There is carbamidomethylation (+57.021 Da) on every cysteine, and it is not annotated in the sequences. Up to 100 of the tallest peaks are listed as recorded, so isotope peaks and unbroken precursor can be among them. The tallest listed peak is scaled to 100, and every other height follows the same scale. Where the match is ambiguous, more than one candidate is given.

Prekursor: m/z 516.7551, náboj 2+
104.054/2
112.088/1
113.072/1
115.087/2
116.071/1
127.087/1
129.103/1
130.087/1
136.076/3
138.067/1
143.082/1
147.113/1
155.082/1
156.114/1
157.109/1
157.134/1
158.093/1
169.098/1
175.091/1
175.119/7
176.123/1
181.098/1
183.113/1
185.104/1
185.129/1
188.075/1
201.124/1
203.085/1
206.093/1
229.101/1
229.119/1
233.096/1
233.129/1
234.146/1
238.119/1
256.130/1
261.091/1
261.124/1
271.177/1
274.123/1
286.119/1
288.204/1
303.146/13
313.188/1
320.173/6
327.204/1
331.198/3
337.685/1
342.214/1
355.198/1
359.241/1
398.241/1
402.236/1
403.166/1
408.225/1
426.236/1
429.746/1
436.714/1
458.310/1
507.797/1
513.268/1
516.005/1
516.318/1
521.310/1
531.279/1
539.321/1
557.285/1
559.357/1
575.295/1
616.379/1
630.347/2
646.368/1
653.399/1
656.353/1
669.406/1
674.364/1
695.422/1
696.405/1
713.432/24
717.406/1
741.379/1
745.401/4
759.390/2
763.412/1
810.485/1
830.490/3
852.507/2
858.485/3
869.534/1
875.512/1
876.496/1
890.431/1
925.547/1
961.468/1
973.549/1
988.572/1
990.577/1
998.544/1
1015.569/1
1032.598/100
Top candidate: AAMEVEAPSK (confidence 90%)
Chemical formula: C43H73N11O16S
Calculated mass: 1031.4957 Da
Share of listed intensity explained: 9%
Bonds covered: 9 of 9
Precursor neutral mass: 1031.496 Da
Peak assignments:
y1	147.113
y2	234.146
y3	331.198
y4	402.236
y5	531.279
y6	630.347
y7	759.390
y8	890.431
y9	961.468
b2	143.082
b3	274.123
b4	403.166
y1-18	129.103
y1-17	130.087
y3-18	313.188
y5-18	513.268
y7-18	741.379
y8-18(2+)	436.714
a2	115.087
imm(M)	104.054

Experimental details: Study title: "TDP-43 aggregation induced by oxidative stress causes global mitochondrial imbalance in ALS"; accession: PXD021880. This sample is of Mus musculus origin. Digested with trypsin. Acquisition was done on Q Exactive HF. Note that fragments of known charge are reported as if singly charged.